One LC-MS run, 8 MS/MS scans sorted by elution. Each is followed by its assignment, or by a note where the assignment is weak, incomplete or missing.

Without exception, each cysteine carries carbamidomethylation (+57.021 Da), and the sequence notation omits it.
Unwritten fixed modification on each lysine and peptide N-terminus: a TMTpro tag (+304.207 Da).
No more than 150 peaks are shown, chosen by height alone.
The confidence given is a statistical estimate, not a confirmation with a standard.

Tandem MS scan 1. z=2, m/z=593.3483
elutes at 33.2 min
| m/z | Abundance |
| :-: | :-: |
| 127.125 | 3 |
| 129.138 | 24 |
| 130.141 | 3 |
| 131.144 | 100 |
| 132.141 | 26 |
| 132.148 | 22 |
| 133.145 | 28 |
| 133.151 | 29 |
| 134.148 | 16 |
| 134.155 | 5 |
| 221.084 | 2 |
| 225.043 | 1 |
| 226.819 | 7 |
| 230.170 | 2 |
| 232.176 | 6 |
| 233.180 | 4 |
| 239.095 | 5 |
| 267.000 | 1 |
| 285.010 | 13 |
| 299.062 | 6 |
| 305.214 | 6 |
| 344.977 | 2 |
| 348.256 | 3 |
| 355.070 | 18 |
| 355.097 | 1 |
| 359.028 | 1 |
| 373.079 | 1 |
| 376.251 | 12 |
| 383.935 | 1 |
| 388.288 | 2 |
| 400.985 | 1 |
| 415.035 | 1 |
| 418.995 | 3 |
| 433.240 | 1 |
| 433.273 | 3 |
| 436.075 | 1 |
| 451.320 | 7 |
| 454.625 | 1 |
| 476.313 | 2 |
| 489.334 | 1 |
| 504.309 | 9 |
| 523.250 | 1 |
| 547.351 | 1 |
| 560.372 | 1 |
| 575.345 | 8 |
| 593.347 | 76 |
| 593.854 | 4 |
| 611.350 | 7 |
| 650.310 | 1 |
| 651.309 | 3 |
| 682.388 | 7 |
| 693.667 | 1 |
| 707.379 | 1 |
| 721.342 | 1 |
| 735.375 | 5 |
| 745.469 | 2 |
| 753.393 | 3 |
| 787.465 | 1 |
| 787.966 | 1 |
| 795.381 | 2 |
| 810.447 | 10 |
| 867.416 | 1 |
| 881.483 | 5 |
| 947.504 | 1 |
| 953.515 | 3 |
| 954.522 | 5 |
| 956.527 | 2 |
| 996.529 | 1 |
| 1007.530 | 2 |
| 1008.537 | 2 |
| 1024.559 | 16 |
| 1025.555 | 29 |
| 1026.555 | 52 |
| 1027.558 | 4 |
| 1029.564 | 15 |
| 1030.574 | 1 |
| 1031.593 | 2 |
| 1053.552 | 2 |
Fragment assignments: no ion series assigned
Proposed sequence: not identified

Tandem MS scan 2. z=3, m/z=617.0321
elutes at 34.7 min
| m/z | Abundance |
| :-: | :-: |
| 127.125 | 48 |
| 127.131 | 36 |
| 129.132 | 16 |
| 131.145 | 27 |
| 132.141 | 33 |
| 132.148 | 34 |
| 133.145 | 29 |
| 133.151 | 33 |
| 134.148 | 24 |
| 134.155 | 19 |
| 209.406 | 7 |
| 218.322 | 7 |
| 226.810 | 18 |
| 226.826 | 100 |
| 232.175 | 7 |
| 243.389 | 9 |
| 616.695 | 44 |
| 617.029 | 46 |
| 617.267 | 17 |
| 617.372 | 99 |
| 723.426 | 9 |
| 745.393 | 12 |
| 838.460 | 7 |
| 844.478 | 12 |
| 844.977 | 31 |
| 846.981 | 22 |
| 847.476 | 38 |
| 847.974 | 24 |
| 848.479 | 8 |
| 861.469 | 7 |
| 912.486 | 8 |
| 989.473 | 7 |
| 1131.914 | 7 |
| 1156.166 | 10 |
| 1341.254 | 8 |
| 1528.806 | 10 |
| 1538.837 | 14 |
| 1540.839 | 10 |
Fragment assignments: no ion series assigned
Proposed sequence: unknown

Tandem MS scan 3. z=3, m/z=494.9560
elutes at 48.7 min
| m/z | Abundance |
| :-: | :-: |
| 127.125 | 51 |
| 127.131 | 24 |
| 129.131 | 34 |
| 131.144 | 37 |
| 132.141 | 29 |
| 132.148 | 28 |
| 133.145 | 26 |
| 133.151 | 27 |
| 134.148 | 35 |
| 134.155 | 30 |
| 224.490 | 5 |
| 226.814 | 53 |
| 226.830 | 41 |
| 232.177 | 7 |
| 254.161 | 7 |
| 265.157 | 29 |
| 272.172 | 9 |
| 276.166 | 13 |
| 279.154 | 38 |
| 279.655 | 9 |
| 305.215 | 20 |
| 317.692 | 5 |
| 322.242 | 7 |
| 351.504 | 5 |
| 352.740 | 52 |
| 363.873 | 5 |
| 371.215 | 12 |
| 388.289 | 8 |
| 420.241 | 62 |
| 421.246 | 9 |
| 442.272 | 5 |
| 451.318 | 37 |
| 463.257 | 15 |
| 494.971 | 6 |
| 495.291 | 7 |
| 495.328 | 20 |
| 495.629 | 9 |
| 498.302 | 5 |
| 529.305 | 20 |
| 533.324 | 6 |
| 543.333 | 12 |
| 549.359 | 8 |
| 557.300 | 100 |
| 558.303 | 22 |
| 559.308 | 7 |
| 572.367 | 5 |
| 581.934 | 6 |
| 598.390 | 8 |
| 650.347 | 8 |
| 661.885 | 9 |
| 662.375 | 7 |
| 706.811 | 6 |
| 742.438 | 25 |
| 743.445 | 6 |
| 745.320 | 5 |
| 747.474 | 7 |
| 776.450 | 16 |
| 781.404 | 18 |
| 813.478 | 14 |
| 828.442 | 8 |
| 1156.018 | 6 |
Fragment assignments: 451.318: y(1), 598.390: y(2), 742.438: y(4), 813.478: y(5), 420.241: b(1), 557.300: b(2), 279.154: b(2)^2, 371.215: b(4)^2, 529.305: a(2), 305.215: tag ion, 127.125: reporter ion, 127.131: reporter ion, 129.131: reporter ion, 131.144: reporter ion, 132.141: reporter ion, 132.148: reporter ion, 133.145: reporter ion, 133.151: reporter ion, 134.148: reporter ion, 134.155: reporter ion, 279.655: b(2)^2 M+1, 421.246: b(1) M+1, 558.303: b(2) M+1, 559.308: b(2) M+2, 743.445: y(4) M+1
Proposed sequence: DHIAGSFK [about even] / DHLAGSFK [about even]
These differ only by I and L, which have the same mass.

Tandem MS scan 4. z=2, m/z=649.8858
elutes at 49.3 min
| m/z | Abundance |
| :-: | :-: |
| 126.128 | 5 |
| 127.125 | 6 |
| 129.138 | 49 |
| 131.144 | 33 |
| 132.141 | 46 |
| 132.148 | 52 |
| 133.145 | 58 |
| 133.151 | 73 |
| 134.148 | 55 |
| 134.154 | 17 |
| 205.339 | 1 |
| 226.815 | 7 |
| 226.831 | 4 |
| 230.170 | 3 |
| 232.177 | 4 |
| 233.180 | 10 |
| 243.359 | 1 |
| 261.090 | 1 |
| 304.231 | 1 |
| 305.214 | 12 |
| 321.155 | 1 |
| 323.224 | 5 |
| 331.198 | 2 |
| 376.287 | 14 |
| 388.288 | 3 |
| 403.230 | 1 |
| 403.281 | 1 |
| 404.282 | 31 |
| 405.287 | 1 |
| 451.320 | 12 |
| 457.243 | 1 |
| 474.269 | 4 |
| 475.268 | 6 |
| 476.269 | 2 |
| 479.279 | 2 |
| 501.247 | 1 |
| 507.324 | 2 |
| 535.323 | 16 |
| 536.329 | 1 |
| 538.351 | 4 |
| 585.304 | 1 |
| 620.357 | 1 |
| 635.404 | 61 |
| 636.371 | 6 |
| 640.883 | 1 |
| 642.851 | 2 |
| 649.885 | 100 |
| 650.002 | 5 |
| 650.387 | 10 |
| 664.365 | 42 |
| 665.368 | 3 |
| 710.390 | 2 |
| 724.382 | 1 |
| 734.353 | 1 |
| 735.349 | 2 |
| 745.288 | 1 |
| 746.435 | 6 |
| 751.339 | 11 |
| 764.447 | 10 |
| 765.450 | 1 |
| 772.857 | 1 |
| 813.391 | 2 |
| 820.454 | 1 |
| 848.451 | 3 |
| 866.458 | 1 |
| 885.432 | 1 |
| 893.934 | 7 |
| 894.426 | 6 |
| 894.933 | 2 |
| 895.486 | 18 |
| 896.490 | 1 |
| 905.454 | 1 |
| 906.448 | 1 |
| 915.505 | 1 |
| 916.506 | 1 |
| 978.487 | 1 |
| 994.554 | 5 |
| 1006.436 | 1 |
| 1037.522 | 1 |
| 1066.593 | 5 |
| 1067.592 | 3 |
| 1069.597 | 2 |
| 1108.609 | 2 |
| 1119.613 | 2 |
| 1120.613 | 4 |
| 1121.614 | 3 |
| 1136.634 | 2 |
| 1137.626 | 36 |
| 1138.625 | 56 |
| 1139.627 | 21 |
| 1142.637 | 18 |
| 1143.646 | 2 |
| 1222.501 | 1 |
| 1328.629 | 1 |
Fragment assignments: no ion series assigned
Proposed sequence: no reliable match

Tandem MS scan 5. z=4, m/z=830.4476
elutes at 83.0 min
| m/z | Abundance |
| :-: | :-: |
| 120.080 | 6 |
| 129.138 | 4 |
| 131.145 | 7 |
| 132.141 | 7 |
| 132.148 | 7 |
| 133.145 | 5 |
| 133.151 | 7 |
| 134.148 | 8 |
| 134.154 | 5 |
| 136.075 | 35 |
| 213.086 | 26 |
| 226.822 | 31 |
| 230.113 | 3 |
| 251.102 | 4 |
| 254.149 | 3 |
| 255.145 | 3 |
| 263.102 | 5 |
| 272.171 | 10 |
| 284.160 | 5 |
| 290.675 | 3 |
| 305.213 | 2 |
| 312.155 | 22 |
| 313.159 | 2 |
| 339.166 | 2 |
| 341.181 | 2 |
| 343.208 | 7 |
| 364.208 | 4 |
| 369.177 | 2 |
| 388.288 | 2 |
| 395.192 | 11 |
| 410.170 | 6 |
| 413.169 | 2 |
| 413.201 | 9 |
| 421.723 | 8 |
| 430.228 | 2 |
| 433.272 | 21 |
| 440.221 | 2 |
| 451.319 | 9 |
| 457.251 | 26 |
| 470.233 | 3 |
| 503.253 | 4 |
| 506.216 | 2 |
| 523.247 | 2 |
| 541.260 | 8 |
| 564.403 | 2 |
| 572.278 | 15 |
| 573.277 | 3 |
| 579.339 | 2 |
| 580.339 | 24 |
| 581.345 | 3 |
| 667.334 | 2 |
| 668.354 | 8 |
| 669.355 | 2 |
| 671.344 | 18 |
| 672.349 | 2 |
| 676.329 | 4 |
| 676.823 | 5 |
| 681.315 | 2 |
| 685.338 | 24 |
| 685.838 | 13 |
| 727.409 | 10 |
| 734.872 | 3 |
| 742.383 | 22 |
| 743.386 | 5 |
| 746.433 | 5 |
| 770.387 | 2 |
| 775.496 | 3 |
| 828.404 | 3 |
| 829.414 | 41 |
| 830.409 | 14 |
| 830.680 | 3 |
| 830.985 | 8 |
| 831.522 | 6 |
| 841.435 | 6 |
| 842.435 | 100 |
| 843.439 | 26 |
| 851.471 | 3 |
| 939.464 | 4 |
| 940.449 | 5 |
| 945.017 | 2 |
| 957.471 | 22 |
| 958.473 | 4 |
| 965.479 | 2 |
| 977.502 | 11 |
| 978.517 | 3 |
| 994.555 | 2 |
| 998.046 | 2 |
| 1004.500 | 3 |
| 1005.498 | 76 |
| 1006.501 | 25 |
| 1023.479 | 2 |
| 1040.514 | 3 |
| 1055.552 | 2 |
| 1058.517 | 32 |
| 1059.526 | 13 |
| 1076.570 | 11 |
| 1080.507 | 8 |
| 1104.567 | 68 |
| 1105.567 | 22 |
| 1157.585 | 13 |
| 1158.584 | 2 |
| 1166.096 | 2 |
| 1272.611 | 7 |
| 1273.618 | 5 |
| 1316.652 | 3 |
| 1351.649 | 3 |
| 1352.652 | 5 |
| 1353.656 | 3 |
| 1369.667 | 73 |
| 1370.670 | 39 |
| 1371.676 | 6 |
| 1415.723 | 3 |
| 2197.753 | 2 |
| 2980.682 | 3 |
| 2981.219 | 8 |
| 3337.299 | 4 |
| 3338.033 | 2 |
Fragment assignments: no ion series assigned
Proposed sequence: none found

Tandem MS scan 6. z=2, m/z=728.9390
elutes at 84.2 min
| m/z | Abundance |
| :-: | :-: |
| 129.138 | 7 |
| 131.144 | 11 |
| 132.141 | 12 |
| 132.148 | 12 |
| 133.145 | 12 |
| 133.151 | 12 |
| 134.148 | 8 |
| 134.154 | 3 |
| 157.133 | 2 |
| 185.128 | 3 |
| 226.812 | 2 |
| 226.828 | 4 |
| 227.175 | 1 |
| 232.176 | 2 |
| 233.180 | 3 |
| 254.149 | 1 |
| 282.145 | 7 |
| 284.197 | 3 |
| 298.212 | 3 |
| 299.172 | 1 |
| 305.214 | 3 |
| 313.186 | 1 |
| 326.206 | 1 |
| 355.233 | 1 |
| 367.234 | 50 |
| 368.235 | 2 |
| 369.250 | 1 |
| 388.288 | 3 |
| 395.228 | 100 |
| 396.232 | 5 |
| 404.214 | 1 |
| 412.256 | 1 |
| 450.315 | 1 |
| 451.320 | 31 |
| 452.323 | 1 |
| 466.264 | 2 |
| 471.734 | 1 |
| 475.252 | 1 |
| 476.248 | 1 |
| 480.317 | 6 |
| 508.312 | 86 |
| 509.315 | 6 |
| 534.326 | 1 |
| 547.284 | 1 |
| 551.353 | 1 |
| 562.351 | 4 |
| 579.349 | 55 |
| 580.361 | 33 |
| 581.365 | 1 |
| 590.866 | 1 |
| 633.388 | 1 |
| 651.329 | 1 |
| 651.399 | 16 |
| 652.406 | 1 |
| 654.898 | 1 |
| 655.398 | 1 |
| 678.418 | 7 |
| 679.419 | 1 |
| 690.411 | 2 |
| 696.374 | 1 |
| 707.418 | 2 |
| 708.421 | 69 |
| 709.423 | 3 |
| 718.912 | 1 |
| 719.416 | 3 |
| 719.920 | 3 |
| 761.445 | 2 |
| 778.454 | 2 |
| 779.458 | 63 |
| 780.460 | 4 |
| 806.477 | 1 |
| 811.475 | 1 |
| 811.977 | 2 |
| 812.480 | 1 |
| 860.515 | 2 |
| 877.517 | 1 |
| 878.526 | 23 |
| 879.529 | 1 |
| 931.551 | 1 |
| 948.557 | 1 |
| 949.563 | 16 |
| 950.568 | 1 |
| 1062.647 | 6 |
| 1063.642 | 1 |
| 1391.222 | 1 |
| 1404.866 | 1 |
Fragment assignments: no ion series assigned
Proposed sequence: no reliable match

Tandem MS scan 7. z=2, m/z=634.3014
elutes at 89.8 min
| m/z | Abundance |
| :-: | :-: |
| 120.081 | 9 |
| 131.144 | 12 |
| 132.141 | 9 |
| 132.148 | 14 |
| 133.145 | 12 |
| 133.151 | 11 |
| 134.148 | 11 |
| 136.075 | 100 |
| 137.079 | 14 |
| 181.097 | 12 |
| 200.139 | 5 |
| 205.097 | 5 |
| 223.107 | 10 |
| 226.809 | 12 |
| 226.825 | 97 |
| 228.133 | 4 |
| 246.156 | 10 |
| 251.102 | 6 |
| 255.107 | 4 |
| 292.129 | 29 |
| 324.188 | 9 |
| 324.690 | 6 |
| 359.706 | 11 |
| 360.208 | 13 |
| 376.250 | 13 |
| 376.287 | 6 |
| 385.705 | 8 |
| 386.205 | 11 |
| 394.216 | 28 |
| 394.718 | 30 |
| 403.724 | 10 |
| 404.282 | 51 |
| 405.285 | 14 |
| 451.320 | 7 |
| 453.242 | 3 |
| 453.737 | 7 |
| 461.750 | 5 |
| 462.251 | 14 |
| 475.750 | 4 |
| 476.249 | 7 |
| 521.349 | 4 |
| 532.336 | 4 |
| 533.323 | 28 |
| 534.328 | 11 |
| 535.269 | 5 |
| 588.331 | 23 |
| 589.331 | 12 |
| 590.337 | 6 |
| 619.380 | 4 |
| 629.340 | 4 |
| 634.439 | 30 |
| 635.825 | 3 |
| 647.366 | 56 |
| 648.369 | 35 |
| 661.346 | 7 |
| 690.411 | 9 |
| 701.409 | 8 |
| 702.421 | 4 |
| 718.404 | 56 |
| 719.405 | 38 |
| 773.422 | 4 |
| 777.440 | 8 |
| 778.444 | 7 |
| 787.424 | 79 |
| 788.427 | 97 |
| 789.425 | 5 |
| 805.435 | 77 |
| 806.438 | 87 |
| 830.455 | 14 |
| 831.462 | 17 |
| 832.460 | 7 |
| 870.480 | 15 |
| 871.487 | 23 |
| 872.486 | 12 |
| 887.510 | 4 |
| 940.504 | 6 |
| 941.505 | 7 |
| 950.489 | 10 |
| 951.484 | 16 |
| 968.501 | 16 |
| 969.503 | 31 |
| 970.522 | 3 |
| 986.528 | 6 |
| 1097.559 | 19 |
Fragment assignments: no ion series assigned
Proposed sequence: no confident match

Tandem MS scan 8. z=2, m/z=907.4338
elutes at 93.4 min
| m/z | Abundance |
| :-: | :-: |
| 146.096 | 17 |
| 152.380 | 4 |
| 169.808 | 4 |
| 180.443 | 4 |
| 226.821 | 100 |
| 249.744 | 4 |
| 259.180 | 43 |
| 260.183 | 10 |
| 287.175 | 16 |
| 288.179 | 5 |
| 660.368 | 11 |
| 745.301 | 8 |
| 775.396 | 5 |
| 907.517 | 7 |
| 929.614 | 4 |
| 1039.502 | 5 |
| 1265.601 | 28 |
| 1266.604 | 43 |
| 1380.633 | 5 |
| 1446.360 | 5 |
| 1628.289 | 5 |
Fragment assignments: no ion series assigned
Proposed sequence: unknown

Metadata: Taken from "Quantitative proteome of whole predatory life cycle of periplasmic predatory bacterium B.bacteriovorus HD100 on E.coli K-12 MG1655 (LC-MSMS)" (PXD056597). The biological source of the sample is Bdellovibrio bacteriovorus HD100. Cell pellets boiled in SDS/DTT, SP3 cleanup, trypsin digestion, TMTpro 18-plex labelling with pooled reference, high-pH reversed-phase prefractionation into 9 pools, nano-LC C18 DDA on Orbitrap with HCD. For digestion, trypsin was used. The instrument used was Orbitrap Fusion Lumos.